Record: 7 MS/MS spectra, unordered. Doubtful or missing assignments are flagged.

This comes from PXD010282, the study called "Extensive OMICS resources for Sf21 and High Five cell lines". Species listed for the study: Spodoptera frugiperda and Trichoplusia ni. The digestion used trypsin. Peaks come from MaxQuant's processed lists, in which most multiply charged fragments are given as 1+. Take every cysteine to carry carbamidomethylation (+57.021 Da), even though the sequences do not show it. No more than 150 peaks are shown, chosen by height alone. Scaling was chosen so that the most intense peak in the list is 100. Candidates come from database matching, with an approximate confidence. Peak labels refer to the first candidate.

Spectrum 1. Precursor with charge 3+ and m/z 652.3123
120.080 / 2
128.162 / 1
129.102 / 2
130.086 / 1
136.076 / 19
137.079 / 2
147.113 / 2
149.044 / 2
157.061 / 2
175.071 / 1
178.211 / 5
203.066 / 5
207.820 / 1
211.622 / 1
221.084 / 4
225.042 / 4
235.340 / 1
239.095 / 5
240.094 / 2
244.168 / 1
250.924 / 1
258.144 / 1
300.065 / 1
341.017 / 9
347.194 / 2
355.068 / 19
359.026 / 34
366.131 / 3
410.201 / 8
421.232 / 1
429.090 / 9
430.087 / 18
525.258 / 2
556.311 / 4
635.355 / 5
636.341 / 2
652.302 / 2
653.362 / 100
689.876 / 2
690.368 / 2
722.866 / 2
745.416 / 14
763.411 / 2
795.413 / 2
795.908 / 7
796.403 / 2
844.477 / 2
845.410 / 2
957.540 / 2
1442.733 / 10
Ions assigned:
- 147.113: y1 +K
- 347.194: y3 +AE
- 745.416: y7
- 844.477: y8 +V
- 1442.733: y14
- 795.413: y15^2 +F
- 203.066: b2 +SD
- 366.131: b3 +Y
- 129.102: y1-H2O
- 130.086: y1-NH3
- 258.144: y2-H2O
- 763.411: y15-CH4SO^2
- 175.071: a2
- 120.080: imm F
- 136.076: imm Y
- 137.079: imm Y M+1
Top candidate: SDYFGM[+15.9949]SGHLVPTTVAEK
Confidence: highly likely
Precursor error: +0.4 ppm | Protein: [histone H3]-trimethyl-L-lysine(4) demethylase (LOC113497621, A0A7E5VXG0) | Species: Trichoplusia ni | Order not shown by the fragments: S1-D2, G5-L10, P12-V15, A16-E17

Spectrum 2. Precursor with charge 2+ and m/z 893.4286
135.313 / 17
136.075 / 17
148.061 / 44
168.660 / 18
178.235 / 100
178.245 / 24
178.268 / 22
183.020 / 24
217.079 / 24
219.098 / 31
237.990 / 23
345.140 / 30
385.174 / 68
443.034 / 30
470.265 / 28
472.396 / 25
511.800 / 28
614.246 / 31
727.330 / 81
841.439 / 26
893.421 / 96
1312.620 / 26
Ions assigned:
- 148.061: y1 +E
- 219.098: y2 +A
- 614.246: b6
- 727.330: b7 +L
- 1312.620: b12
- 345.140: internal-QSE
- 385.174: internal-PSEA
Top candidate: DNPSEALIQSEQIAAAE
Confidence: highly likely
Precursor error: -0.1 ppm | Order not shown by the fragments: D1-A6, I8-Q12, I13-A15

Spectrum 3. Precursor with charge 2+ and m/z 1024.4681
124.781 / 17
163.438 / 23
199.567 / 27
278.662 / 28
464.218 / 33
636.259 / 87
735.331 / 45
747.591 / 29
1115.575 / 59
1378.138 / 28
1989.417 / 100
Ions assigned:
- 464.218: y4
- 636.259: y6 +GD
- 735.331: y7 +V
- 1115.575: y11
Top candidate: NPETM[+15.9949]ETNPGLIVGDMGEK
Confidence: about even

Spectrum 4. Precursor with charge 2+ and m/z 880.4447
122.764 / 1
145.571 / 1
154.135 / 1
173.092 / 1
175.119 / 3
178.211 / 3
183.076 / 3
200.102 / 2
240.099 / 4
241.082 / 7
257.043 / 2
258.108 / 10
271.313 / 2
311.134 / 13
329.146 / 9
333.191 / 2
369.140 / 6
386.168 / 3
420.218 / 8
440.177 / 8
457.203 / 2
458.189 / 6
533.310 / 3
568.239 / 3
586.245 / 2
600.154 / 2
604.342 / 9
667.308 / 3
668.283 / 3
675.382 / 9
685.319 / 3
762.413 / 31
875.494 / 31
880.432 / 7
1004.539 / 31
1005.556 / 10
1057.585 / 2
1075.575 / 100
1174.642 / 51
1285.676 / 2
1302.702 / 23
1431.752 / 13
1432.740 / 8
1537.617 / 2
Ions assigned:
- 175.119: y1 +R
- 333.191: y3 +SA
- 420.218: y4 +S
- 533.310: y5 +L
- 604.342: y6 +A
- 675.382: y7 +A
- 762.413: y8 +S
- 875.494: y9 +L
- 1004.539: y10 +E
- 1075.575: y11 +A
- 1174.642: y12 +V
- 1302.702: y13 +Q
- 1431.752: y14 +E
- 329.146: b3 +EAQ
- 458.189: b4 +E
- 586.245: b5 +Q
- 685.319: b6 +V
- 1285.676: y13-NH3
- 183.076: b2-H2O
- 311.134: b3-H2O
- 440.177: b4-H2O
- 568.239: b5-H2O
- 667.308: b6-H2O
- 668.283: b6-NH3
- 173.092: a2
- 200.102: internal-AQ
- 240.099: internal-QE-H2O
- 258.108: internal-QE
- 386.168: internal-QEQ
- 457.203: internal-AQEQ
Top candidate: EAQEQVAELSAALSSAR
Confidence: highly likely
Precursor error: +0.0 ppm | Order not shown by the fragments: E1-Q3, S15-A16

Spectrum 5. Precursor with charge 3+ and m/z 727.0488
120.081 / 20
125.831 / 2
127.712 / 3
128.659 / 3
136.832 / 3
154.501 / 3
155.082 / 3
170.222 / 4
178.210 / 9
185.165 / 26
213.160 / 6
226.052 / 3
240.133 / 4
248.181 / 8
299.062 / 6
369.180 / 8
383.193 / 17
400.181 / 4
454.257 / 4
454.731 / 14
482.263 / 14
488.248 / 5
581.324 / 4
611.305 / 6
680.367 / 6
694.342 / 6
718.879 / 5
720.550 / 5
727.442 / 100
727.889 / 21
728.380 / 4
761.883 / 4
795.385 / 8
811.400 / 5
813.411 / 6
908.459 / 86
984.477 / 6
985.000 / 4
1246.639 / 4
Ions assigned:
- 680.367: y5
- 811.400: y6 +M
- 908.459: y7 +P
- 454.731: y7^2
- 213.160: b2 +VI
- 185.165: a2
- 155.082: internal-PG
- 383.193: internal-PGLD
- 611.305: internal-PGLDLD
- 120.081: imm F
Top candidate: VIPGLDLDTTFVPMEFEKK
Confidence: about even

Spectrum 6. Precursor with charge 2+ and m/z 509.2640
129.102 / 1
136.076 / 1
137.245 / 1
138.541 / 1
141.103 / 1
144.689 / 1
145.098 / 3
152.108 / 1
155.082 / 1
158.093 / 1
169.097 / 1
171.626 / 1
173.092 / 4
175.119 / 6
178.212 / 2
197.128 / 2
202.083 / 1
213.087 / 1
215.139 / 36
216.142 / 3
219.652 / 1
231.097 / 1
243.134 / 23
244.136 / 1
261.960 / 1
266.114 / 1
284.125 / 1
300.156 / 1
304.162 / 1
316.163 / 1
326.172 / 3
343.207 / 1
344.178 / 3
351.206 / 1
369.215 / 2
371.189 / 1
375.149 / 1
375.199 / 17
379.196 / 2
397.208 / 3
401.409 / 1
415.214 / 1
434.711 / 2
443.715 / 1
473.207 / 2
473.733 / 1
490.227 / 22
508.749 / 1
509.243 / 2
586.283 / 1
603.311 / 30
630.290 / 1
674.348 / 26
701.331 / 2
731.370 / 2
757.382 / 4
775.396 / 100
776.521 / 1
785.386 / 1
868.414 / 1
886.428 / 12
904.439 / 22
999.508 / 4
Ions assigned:
- 175.119: y1 +R
- 304.162: y2 +E
- 375.199: y3 +A
- 490.227: y4 +D
- 603.311: y5 +L
- 674.348: y6 +A
- 775.396: y7 +T
- 904.439: y8 +E
- 243.134: b2 +LE
- 344.178: b3 +T
- 158.093: y1-NH3
- 586.283: y5-NH3
- 757.382: y7-H2O
- 379.196: y7-H2O^2
- 886.428: y8-H2O
- 443.715: y8-H2O^2
- 326.172: b3-H2O
- 397.208: b4-H2O
- 215.139: a2
- 145.098: internal-TA-CO
- 155.082: internal-TA-H2O
- 173.092: internal-TA
- 213.087: internal-ET-H2O
- 231.097: internal-ET
- 300.156: internal-ALD
- 216.142: a2 M+1
- 244.136: b2 M+1
Top candidate: LETALDAER
Confidence: almost certain
Precursor error: -0.4 ppm | Order not shown by the fragments: none

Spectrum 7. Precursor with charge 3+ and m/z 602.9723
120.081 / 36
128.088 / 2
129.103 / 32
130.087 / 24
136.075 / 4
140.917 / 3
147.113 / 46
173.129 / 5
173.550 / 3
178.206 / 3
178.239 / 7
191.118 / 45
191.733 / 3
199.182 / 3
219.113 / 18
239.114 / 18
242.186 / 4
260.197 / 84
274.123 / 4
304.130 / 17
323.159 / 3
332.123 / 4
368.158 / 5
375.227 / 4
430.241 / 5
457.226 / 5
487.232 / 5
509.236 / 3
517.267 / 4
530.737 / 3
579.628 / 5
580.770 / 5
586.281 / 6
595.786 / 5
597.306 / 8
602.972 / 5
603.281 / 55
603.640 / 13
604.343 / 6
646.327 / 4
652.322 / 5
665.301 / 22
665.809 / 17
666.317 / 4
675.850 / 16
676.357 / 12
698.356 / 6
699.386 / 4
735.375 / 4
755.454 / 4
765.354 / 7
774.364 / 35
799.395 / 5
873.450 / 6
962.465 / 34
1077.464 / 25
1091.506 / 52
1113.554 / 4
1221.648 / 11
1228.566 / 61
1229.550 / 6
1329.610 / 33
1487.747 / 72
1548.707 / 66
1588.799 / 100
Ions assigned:
- 147.113: y1 +K
- 260.197: y2 +L
- 375.227: y3 +D
- 1221.648: y10
- 675.850: y11^2 +E
- 1487.747: y12 +H
- 1588.799: y13 +T
- 219.113: b2 +AF
- 457.226: b4 +TH
- 962.465: b8
- 1077.464: b9 +D
- 595.786: b10^2 +I
- 652.322: b11^2 +I
- 774.364: b13^2 +ED
- 129.103: y1-H2O
- 130.087: y1-NH3
- 242.186: y2-H2O
- 487.232: y4-NH3
- 735.375: y12-H2O^2
- 530.737: b9-NH3^2
- 765.354: b13-H2O^2
- 191.118: a2
- 597.306: precursor-NH3^3
- 602.972: precursor^3
- 239.114: internal-TH
- 368.158: internal-THE
- 120.081: imm F
- 136.075: imm Y
- 676.357: y11^2 M+1
Top candidate: AFTHEYGRDIIEDLK
Confidence: almost certain
Precursor error: +0.1 ppm | Order not shown by the fragments: A1-F2, Y6-R8